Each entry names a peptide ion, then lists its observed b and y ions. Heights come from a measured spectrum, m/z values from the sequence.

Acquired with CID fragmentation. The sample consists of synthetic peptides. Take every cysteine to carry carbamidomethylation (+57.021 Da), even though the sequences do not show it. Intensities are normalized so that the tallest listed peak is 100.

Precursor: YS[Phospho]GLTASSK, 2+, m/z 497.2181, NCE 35
760.291 : 100.0 (b7)
663.367 : 28.0 (y7)
321.177 : 15.0 (y3)
392.214 : 14.0 (y4)
331.069 : 12.0 (b2)
606.346 : 8.0 (y6)
234.145 : 6.0 (y2)
830.366 : 6.0 (y8)
332.187 : 2.0 (y7++)
388.090 : 2.0 (b3)
415.686 : 1.0 (y8++)
602.222 : 1.0 (b5)
847.323 : 1.0 (b8)

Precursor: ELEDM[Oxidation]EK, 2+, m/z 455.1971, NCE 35
538.218 : 100.0 (y4)
667.260 : 50.0 (y5)
334.134 : 41.7 (y5++)
423.191 : 41.7 (y3)
276.155 : 25.0 (y2)
147.113 : 16.7 (y1)
763.281 : 16.7 (b6)

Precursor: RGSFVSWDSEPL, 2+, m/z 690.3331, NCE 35
1151.512 : 100.0 (b10)
229.155 : 33.0 (y2)
547.299 : 13.0 (b5)
820.410 : 10.0 (b7)
624.786 : 9.0 (b11++)
833.368 : 8.0 (y7)
560.256 : 6.0 (y5)
634.331 : 6.0 (b6)
1022.469 : 6.0 (b9)
576.259 : 5.0 (b10++)
935.437 : 5.0 (b8)
746.336 : 3.0 (y6)
358.197 : 1.0 (y3)
445.229 : 1.0 (y4)
448.230 : 1.0 (b4)
511.738 : 1.0 (b9++)
1079.504 : 1.0 (y9)

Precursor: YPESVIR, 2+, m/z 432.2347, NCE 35
350.703 : 100.0 (y6++)
603.346 : 35.0 (y5)
700.399 : 17.0 (y6)
474.303 : 15.0 (y4)
261.123 : 10.0 (b2)
390.166 : 5.0 (b3)
175.119 : 4.0 (y1)
387.271 : 4.0 (y3)
288.203 : 3.0 (y2)

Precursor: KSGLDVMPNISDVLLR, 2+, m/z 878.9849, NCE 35
1026.594 : 100.0 (y9)
1157.635 : 41.1 (y10)
731.376 : 32.2 (b7)
1257.614 : 30.3 (b12)
1256.703 : 23.2 (y11)
500.355 : 17.9 (y4)
501.267 : 17.9 (b5)
735.387 : 17.9 (b14++)
600.335 : 12.5 (b6)
815.499 : 12.5 (y7)
1371.730 : 10.7 (y12)
702.414 : 7.1 (y6)
814.937 : 7.1 (y15++)
629.311 : 5.4 (b12++)
1055.555 : 5.4 (b10)
571.797 : 3.6 (b11++)
615.382 : 3.6 (y5)
686.369 : 3.6 (y12++)
742.911 : 3.6 (y13++)
771.421 : 3.6 (y14++)
791.929 : 3.6 (b15++)
929.541 : 3.6 (y8)
942.471 : 3.6 (b9)
1541.836 : 3.6 (y14)
1582.851 : 3.6 (b15)
1628.868 : 3.6 (y15)
386.240 : 1.8 (b4)
401.287 : 1.8 (y3)
1142.587 : 1.8 (b11)
1469.767 : 1.8 (b14)

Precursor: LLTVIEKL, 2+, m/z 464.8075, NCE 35
702.440 : 100.0 (y6)
399.260 : 76.9 (b7++)
797.513 : 53.9 (b7)
227.175 : 35.9 (b2)
502.324 : 23.1 (y4)
601.392 : 15.4 (y5)
328.223 : 10.3 (b3)
389.239 : 10.3 (y3)
669.418 : 10.3 (b6)
427.292 : 7.7 (b4)
260.197 : 5.1 (y2)
351.723 : 5.1 (y6++)
540.376 : 5.1 (b5)
815.524 : 2.6 (y7)

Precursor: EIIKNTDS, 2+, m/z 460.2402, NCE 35
564.262 : 100.0 (y5)
677.346 : 50.0 (y6)
339.177 : 38.4 (y6++)
436.167 : 27.9 (y4)
243.134 : 22.1 (b2)
221.077 : 19.8 (y2)
407.719 : 18.6 (b7++)
395.719 : 14.0 (y7++)
814.430 : 11.6 (b7)
356.218 : 7.0 (b3)
322.124 : 5.8 (y3)
699.404 : 3.5 (b6)
484.313 : 2.3 (b4)
350.205 : 1.2 (b6++)
790.430 : 1.2 (y7)

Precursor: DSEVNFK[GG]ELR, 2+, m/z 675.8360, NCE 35
920.495 : 100.0 (y6)
806.452 : 43.0 (y5)
659.383 : 40.0 (y4)
417.246 : 29.0 (y3)
1019.563 : 27.0 (y7)
288.203 : 22.0 (y2)
332.109 : 21.0 (b3)
510.285 : 17.0 (y7++)
431.177 : 14.0 (b4)
574.807 : 11.0 (y8++)
692.289 : 11.0 (b6)
1176.553 : 10.0 (b9)
934.427 : 8.0 (b7)
1063.469 : 8.0 (b8)
460.751 : 5.0 (y6++)
545.220 : 5.0 (b5)
403.730 : 3.0 (y5++)
1148.606 : 3.0 (y8)
203.066 : 2.0 (b2)

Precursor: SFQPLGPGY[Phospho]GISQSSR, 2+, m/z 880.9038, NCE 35
699.824 : 100.0 (y13++)
1188.505 : 27.0 (y11)
1398.641 : 24.0 (y13)
1131.483 : 20.0 (y10)
763.854 : 14.0 (y14++)
564.274 : 8.0 (y5)
630.325 : 7.0 (b6)
734.379 : 6.0 (y7)
573.303 : 5.0 (b5)
1197.534 : 5.0 (b11)
594.756 : 4.0 (y11++)
1027.428 : 3.0 (b9)
349.183 : 2.0 (y3)
363.166 : 2.0 (b3)
477.242 : 2.0 (y4)
566.245 : 2.0 (y10++)
1034.430 : 2.0 (y9)
1412.625 : 2.0 (b13)
460.219 : 1.0 (b4)
651.298 : 1.0 (y12++)
977.409 : 1.0 (y8)
1301.589 : 1.0 (y12)

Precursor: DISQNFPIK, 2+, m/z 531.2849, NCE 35
833.452 : 100.0 (y7)
417.229 : 33.0 (y7++)
357.250 : 25.0 (y3)
229.118 : 23.0 (b2)
705.320 : 16.0 (b6)
504.318 : 13.0 (y4)
618.361 : 9.0 (y5)
746.420 : 8.0 (y6)
558.252 : 7.0 (b5)
915.457 : 7.0 (b8)
316.150 : 3.0 (b3)
444.209 : 2.0 (b4)
473.771 : 2.0 (y8++)